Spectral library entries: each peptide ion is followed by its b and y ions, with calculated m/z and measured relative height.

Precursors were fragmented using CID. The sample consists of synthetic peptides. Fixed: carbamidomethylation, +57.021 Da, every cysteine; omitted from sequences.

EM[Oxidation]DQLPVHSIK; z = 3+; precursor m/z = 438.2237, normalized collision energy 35
• 147.113 / 1 [y1]
• 242.648 / 1 [y4^2]
• 260.197 / 4 [y2]
• 277.085 / 1 [b2]
• 292.182 / 1 [y5^2]
• 340.708 / 100 [y6^2]
• 347.229 / 1 [y3]
• 392.112 / 1 [b3]
• 397.250 / 85 [y7^2]
• 461.279 / 16 [y8^2]
• 483.721 / 1 [b8^2]
• 484.288 / 5 [y4]
• 518.793 / 76 [y9^2]
• 520.171 / 7 [b4]
• 527.237 / 1 [b9^2]
• 583.356 / 2 [y5]
• 592.311 / 2 [y10^2]
• 633.255 / 2 [b5]
• 680.409 / 6 [y6]
• 730.308 / 1 [b6]
• 793.493 / 1 [y7]
• 1036.579 / 1 [y9]

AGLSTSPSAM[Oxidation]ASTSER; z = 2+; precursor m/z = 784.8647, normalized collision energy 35
• 242.150 / 1 [b3]
• 304.162 / 1 [y2]
• 329.182 / 5 [b4]
• 391.194 / 6 [y3]
• 430.230 / 3 [b5]
• 434.695 / 1 [y8^2]
• 478.211 / 1 [y9^2]
• 492.241 / 6 [y4]
• 517.262 / 7 [b6]
• 526.737 / 9 [y10^2]
• 570.253 / 5 [y11^2]
• 579.273 / 8 [y5]
• 614.314 / 2 [b7]
• 620.777 / 2 [y12^2]
• 650.310 / 8 [y6]
• 664.293 / 9 [y13^2]
• 701.346 / 1 [b8]
• 720.835 / 8 [y14^2]
• 749.346 / 5 [y15^2]
• 772.384 / 2 [b9]
• 797.346 / 6 [y7]
• 868.383 / 5 [y8]
• 919.419 / 3 [b10]
• 955.415 / 5 [y9]
• 990.456 / 3 [b11]
• 1052.468 / 100 [y10]
• 1077.488 / 2 [b12]
• 1139.500 / 36 [y11]
• 1178.536 / 3 [b13]
• 1240.547 / 11 [y12]
• 1265.568 / 1 [b14]
• 1327.579 / 3 [y13]
• 1394.610 / 1 [b15]
• 1440.663 / 1 [y14]
• 1497.685 / 1 [y15]

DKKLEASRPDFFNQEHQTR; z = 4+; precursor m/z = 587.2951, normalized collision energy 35
• 175.119 / 2 [y1]
• 181.100 / 1 [y4^3]
• 205.455 / 1 [b5^3]
• 224.114 / 1 [y5^3]
• 229.134 / 1 [b6^3]
• 243.158 / 3 [b4^2]
• 244.129 / 9 [b2]
• 258.145 / 1 [b7^3]
• 271.146 / 9 [y4^2]
• 276.167 / 6 [y2]
• 304.814 / 1 [y7^3]
• 307.679 / 1 [b5^2]
• 310.179 / 1 [b8^3]
• 335.667 / 2 [y5^2]
• 342.529 / 1 [b9^3]
• 343.198 / 1 [b6^2]
• 372.224 / 5 [b3]
• 380.872 / 1 [b10^3]
• 399.696 / 3 [y6^2]
• 404.225 / 14 [y3]
• 441.202 / 3 [y10^3]
• 456.718 / 6 [y7^2]
• 464.764 / 8 [b8^2]
• 473.553 / 3 [y11^3]
• 478.917 / 3 [b12^3]
• 485.308 / 8 [b4]
• 513.291 / 9 [b9^2]
• 516.932 / 9 [b13^3]
• 525.587 / 8 [y12^3]
• 541.284 / 36 [y4]
• 554.597 / 100 [y13^3]
• 570.804 / 32 [b10^2]
• 578.276 / 54 [y14^3]
• 602.632 / 3 [b15^3]
• 603.786 / 27 [y9^2]
• 614.351 / 5 [b5]
• 621.291 / 55 [y15^3]
• 644.338 / 14 [b11^2]
• 661.300 / 10 [y10^2]
• 670.327 / 16 [y5]
• 685.388 / 3 [b6]
• 691.005 / 6 [b17^3]
• 709.826 / 16 [y11^2]
• 717.872 / 10 [b12^2]
• 724.687 / 5 [b18^3]
• 744.382 / 3 [y18^3]
• 772.420 / 4 [b7]
• 774.894 / 9 [b13^2]
• 787.877 / 3 [y12^2]
• 798.385 / 5 [y6]
• 831.393 / 8 [y13^2]
• 838.923 / 10 [b14^2]
• 866.911 / 15 [y14^2]
• 903.444 / 10 [b15^2]
• 912.428 / 4 [y7]
• 928.521 / 1 [b8]
• 931.432 / 20 [y15^2]
• 971.974 / 1 [b16^2]
• 987.974 / 18 [y16^2]
• 1025.574 / 1 [b9]
• 1052.022 / 1 [y17^2]
• 1059.497 / 1 [y8]
• 1140.601 / 1 [b10]
• 1206.565 / 2 [y9]
• 1321.592 / 1 [y10]
• 1418.645 / 1 [y11]
• 1434.738 / 1 [b12]

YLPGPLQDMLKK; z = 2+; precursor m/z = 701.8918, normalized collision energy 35
• 275.208 / 1 [y2]
• 277.155 / 3 [b2]
• 374.207 / 1 [b3]
• 388.292 / 1 [y3]
• 431.229 / 1 [b4]
• 438.255 / 1 [y7^2]
• 486.781 / 1 [y8^2]
• 515.292 / 1 [y9^2]
• 519.332 / 2 [y4]
• 528.282 / 1 [b5]
• 563.818 / 100 [y10^2]
• 620.360 / 2 [y11^2]
• 634.359 / 1 [y5]
• 641.366 / 2 [b6]
• 762.418 / 1 [y6]
• 769.424 / 1 [b7]
• 875.502 / 1 [y7]
• 884.451 / 1 [b8]
• 972.555 / 3 [y8]
• 1015.492 / 1 [b9]
• 1029.576 / 2 [y9]
• 1126.629 / 12 [y10]
• 1128.576 / 4 [b10]
• 1239.713 / 1 [y11]
• 1256.671 / 1 [b11]

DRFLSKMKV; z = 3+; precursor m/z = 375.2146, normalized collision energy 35
• 118.086 / 3 [y1]
• 189.114 / 1 [y3^2]
• 210.106 / 1 [b3^2]
• 246.181 / 4 [y2]
• 253.162 / 5 [y4^2]
• 266.648 / 1 [b4^2]
• 272.135 / 5 [b2]
• 296.678 / 12 [y5^2]
• 310.164 / 3 [b5^2]
• 353.220 / 3 [y6^2]
• 377.222 / 1 [y3]
• 419.204 / 27 [b3]
• 426.754 / 1 [y7^2]
• 439.731 / 4 [b7^2]
• 503.779 / 100 [b8^2]
• 504.805 / 27 [y8^2]
• 505.317 / 27 [y4]
• 532.288 / 16 [b4]
• 592.349 / 12 [y5]
• 619.320 / 10 [b5]
• 705.433 / 1 [y6]
• 747.415 / 6 [b6]
• 852.501 / 1 [y7]
• 878.455 / 4 [b7]

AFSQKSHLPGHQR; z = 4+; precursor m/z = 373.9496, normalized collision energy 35
• 147.417 / 1 [y3^3]
• 152.092 / 1 [y2^2]
• 166.424 / 1 [y4^3]
• 175.119 / 1 [y1]
• 219.113 / 6 [b2]
• 220.622 / 2 [y3^2]
• 249.133 / 1 [y4^2]
• 282.156 / 2 [y7^3]
• 297.659 / 21 [y5^2]
• 303.178 / 3 [y2]
• 306.145 / 1 [b3]
• 311.167 / 2 [y8^3]
• 325.169 / 1 [b6^2]
• 332.847 / 1 [b9^3]
• 351.854 / 3 [b10^3]
• 353.865 / 5 [y9^3]
• 354.201 / 5 [y6^2]
• 393.698 / 1 [b7^2]
• 396.551 / 1 [y10^3]
• 397.540 / 2 [b11^3]
• 422.730 / 1 [y7^2]
• 425.562 / 100 [y11^3]
• 434.203 / 1 [b4]
• 440.227 / 2 [b12^3]
• 440.236 / 2 [y3]
• 450.240 / 4 [b8^2]
• 466.246 / 4 [y8^2]
• 474.585 / 14 [y12^3]
• 497.258 / 1 [y4]
• 498.767 / 1 [b9^2]
• 527.277 / 1 [b10^2]
• 530.294 / 3 [y9^2]
• 562.298 / 1 [b5]
• 594.311 / 9 [y5]
• 594.323 / 9 [y10^2]
• 637.839 / 1 [y11^2]
• 649.330 / 1 [b6]
• 707.395 / 1 [y6]
• 786.389 / 1 [b7]
• 844.454 / 1 [y7]
• 899.473 / 1 [b8]

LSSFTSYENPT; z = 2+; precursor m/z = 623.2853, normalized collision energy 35
• 201.123 / 6 [b2]
• 217.118 / 76 [y2]
• 288.155 / 8 [b3]
• 331.161 / 47 [y3]
• 435.224 / 29 [b4]
• 460.204 / 31 [y4]
• 536.271 / 14 [b5]
• 623.267 / 5 [y5]
• 623.304 / 5 [b6]
• 710.299 / 10 [y6]
• 786.367 / 30 [b7]
• 811.347 / 41 [y7]
• 915.409 / 77 [b8]
• 958.415 / 8 [y8]
• 1029.452 / 100 [b9]
• 1045.447 / 7 [y9]
• 1132.479 / 4 [y10]

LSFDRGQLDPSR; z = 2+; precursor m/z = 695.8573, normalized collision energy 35
• 201.123 / 1 [b2]
• 262.151 / 1 [y2]
• 348.192 / 1 [b3]
• 359.204 / 63 [y3]
• 459.246 / 1 [b8^2]
• 463.219 / 1 [b4]
• 464.752 / 6 [y8^2]
• 474.231 / 1 [y4]
• 522.265 / 1 [y9^2]
• 565.285 / 1 [b10^2]
• 587.315 / 1 [y5]
• 595.799 / 1 [y10^2]
• 608.801 / 1 [b11^2]
• 619.320 / 2 [b5]
• 639.315 / 1 [y11^2]
• 715.373 / 1 [y6]
• 772.395 / 2 [y7]
• 804.400 / 1 [b7]
• 917.484 / 1 [b8]
• 1032.511 / 100 [b9]
• 1129.564 / 1 [b10]
• 1216.596 / 1 [b11]

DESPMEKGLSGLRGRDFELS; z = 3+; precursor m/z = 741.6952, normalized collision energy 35
• 219.134 / 1 [y2]
• 245.077 / 6 [b2]
• 332.109 / 4 [b3]
• 348.177 / 1 [y3]
• 409.173 / 1 [b7^2]
• 412.201 / 1 [y7^2]
• 429.162 / 2 [b4]
• 437.684 / 1 [b8^2]
• 490.251 / 1 [y8^2]
• 494.226 / 1 [b9^2]
• 495.245 / 4 [y4]
• 560.202 / 2 [b5]
• 566.253 / 2 [b11^2]
• 575.304 / 4 [y10^2]
• 610.272 / 6 [y5]
• 675.362 / 19 [y12^2]
• 689.245 / 57 [b6]
• 700.846 / 15 [b13^2]
• 703.873 / 72 [y13^2]
• 729.356 / 19 [b14^2]
• 766.373 / 2 [y6]
• 767.920 / 37 [y14^2]
• 807.407 / 5 [b15^2]
• 817.340 / 4 [b7]
• 823.394 / 8 [y7]
• 832.442 / 29 [y15^2]
• 864.920 / 23 [b16^2]
• 874.361 / 3 [b8]
• 897.962 / 11 [y16^2]
• 938.455 / 10 [b17^2]
• 946.488 / 100 [y17^2]
• 987.445 / 2 [b9]
• 990.004 / 47 [y18^2]
• 1054.526 / 3 [y19^2]
• 1059.518 / 2 [b19^2]
• 1074.477 / 2 [b10]
• 1092.580 / 3 [y9]
• 1131.499 / 1 [b11]
• 1149.601 / 1 [y10]
• 1236.633 / 1 [y11]
• 1244.583 / 1 [b12]
• 1400.684 / 1 [b13]
• 1457.705 / 1 [b14]
• 1663.876 / 1 [y15]
• 1728.833 / 1 [b16]

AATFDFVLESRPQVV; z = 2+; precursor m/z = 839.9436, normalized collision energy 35
• 244.129 / 1 [b3]
• 345.213 / 1 [y3]
• 391.198 / 1 [b4]
• 442.266 / 44 [y4]
• 464.267 / 1 [y8^2]
• 506.225 / 2 [b5]
• 587.335 / 1 [y10^2]
• 598.367 / 29 [y5]
• 619.314 / 1 [b11^2]
• 644.848 / 1 [y11^2]
• 653.293 / 2 [b6]
• 667.841 / 1 [b12^2]
• 685.399 / 27 [y6]
• 718.383 / 1 [y12^2]
• 731.870 / 9 [b13^2]
• 752.361 / 9 [b7]
• 768.906 / 1 [y13^2]
• 781.404 / 44 [b14^2]
• 804.425 / 1 [y14^2]
• 814.442 / 23 [y7]
• 865.445 / 6 [b8]
• 927.526 / 25 [y8]
• 994.488 / 11 [b9]
• 1026.594 / 8 [y9]
• 1081.520 / 11 [b10]
• 1173.663 / 5 [y10]
• 1237.621 / 100 [b11]
• 1288.690 / 3 [y11]
• 1334.674 / 1 [b12]
• 1435.758 / 1 [y12]
• 1462.733 / 1 [b13]
• 1536.806 / 1 [y13]
• 1561.801 / 1 [b14]
• 1607.843 / 1 [y14]

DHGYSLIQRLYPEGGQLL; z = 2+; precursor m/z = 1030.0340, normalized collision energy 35
• 310.115 / 1 [b3]
• 373.245 / 1 [y3]
• 430.266 / 1 [y4]
• 473.178 / 1 [b4]
• 487.287 / 2 [y5]
• 560.210 / 1 [b5]
• 573.319 / 1 [y10^2]
• 592.315 / 1 [b10^2]
• 616.330 / 1 [y6]
• 637.349 / 1 [y11^2]
• 673.294 / 4 [b6]
• 673.846 / 4 [b11^2]
• 713.383 / 70 [y7]
• 722.373 / 2 [b12^2]
• 750.433 / 1 [y13^2]
• 786.378 / 9 [b7]
• 815.405 / 2 [b14^2]
• 843.915 / 2 [b15^2]
• 875.480 / 1 [y15^2]
• 876.446 / 19 [y8]
• 903.991 / 1 [y16^2]
• 907.945 / 21 [b16^2]
• 914.437 / 6 [b8]
• 964.487 / 27 [b17^2]
• 972.521 / 8 [y17^2]
• 989.530 / 4 [y9]
• 1070.538 / 6 [b9]
• 1145.631 / 6 [y10]
• 1183.622 / 17 [b10]
• 1273.690 / 8 [y11]
• 1346.685 / 100 [b11]
• 1386.774 / 5 [y12]
• 1443.738 / 1 [b12]
• 1499.858 / 2 [y13]
• 1572.781 / 6 [b13]
• 1586.890 / 5 [y14]
• 1629.802 / 1 [b14]
• 1686.823 / 2 [b15]
• 1749.953 / 1 [y15]
• 1806.975 / 4 [y16]
• 1814.882 / 1 [b16]

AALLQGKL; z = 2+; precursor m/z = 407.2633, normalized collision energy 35
• 132.102 / 34 [y1]
• 143.081 / 16 [b2]
• 223.142 / 7 [y4^2]
• 256.166 / 55 [b3]
• 260.197 / 9 [y2]
• 317.218 / 52 [y3]
• 336.226 / 79 [y6^2]
• 369.250 / 67 [b4]
• 445.277 / 100 [y4]
• 497.308 / 38 [b5]
• 554.330 / 12 [b6]
• 558.361 / 55 [y5]
• 671.445 / 52 [y6]
• 682.425 / 87 [b7]
• 742.482 / 3 [y7]

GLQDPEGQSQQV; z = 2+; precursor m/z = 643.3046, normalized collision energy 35
• 246.145 / 28 [y2]
• 299.171 / 23 [b3]
• 374.203 / 7 [y3]
• 414.198 / 82 [b4]
• 461.235 / 63 [y4]
• 511.251 / 25 [b5]
• 589.294 / 8 [y5]
• 640.294 / 1 [b6]
• 697.315 / 5 [b7]
• 775.358 / 5 [y7]
• 825.374 / 64 [b8]
• 872.411 / 100 [y8]
• 912.406 / 10 [b9]
• 987.438 / 25 [y9]
• 1040.464 / 26 [b10]
• 1115.496 / 1 [y10]
• 1168.523 / 2 [b11]
• 1228.580 / 1 [y11]

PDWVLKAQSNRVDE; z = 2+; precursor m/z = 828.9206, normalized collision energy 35
• 263.087 / 1 [y2]
• 362.156 / 1 [y3]
• 399.166 / 18 [b3]
• 424.199 / 1 [y7^2]
• 498.235 / 15 [b4]
• 513.274 / 2 [b9^2]
• 518.257 / 4 [y4]
• 570.296 / 3 [b10^2]
• 580.307 / 7 [y10^2]
• 611.319 / 21 [b5]
• 632.300 / 8 [y5]
• 648.346 / 12 [b11^2]
• 697.881 / 21 [b12^2]
• 719.332 / 25 [y6]
• 722.881 / 72 [y12^2]
• 739.414 / 23 [b6]
• 755.394 / 100 [b13^2]
• 780.394 / 8 [y13^2]
• 810.451 / 72 [b7]
• 847.390 / 14 [y7]
• 918.428 / 52 [y8]
• 938.509 / 6 [b8]
• 1025.542 / 4 [b9]
• 1046.522 / 31 [y9]
• 1139.584 / 3 [b10]
• 1159.607 / 24 [y10]
• 1258.675 / 5 [y11]
• 1295.686 / 1 [b11]
• 1394.754 / 3 [b12]
• 1444.754 / 1 [y12]
• 1509.781 / 1 [b13]
• 1559.781 / 1 [y13]